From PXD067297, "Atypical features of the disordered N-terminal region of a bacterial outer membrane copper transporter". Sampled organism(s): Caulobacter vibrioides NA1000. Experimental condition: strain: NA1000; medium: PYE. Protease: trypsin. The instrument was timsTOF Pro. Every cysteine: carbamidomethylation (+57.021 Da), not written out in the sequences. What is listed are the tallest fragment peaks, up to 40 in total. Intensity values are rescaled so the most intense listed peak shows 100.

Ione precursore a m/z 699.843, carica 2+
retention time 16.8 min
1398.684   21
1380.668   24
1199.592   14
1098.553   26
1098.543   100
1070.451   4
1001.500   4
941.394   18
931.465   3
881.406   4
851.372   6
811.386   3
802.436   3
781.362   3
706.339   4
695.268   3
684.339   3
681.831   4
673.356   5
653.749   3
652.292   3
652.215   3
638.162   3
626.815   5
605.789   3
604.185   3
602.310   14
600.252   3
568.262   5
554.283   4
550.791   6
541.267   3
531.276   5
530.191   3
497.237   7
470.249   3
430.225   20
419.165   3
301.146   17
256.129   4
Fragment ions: 430.225 y4, 531.276 y5, 602.310 y6, 673.356 y7, 1001.500 y10, 1098.543 y11, 1199.592 y12, 301.146 b4, 541.267 y11-NH3²⁺, 626.815 y13-H2O²⁺, 1398.684 precursor, 497.237 internal PAEQA
Hits:
1. GAATPAEQAATPDAK: 0.99
Modifications: none
Bonds covered: 7 of 14
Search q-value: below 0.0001
Neutral mass: 1397.671 Da
Stretches of unproven order: G1-A3, A6-Q8, P12-K15